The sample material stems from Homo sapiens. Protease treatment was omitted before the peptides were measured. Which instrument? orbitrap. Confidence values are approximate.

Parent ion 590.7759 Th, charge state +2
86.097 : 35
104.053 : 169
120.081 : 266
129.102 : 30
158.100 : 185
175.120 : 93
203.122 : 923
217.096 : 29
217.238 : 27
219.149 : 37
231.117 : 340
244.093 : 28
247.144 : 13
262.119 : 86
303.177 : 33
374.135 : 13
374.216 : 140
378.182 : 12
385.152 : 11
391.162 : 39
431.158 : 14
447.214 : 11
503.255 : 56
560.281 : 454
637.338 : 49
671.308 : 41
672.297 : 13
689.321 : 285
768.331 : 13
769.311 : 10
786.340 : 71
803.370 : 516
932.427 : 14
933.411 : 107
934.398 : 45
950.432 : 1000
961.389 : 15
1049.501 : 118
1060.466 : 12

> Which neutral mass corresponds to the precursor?
M = (m/z − 1.00728) × 2 = 1179.537 Da.

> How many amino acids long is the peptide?
It contains 10 residues.

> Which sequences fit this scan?
MVFNEGEAQR
Est. probability: 0.99

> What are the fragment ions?
950.432 -> y8 | 203.122 -> a2 | 803.370 -> y7 | 560.281 -> y5 | 231.117 -> b2 | 689.321 -> y6 | 120.081 -> immonium F | 104.053 -> immonium M | 374.216 -> y3 | 1049.501 -> y9 | 933.411 -> y8-NH3 | 175.120 -> y1 | 262.119 -> int. FN | 786.340 -> y7-NH3 | 503.255 -> y4 | 671.308 -> y6-H2O | 391.162 -> int. FNE | 219.149 -> int. VF-CO | 303.177 -> y2 | 244.093 -> int. NE | 932.427 -> y8-H2O | 672.297 -> y6-NH3 | 247.144 -> int. VF | 378.182 -> b3

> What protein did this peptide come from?
Ribosome-binding protein 1 (RRBP1, Q9P2E9), residues 660 to 669.

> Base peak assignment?
At m/z 950.432 the ion is y8, which denotes the last 8 residues (FNEGEAQR), charge 1+.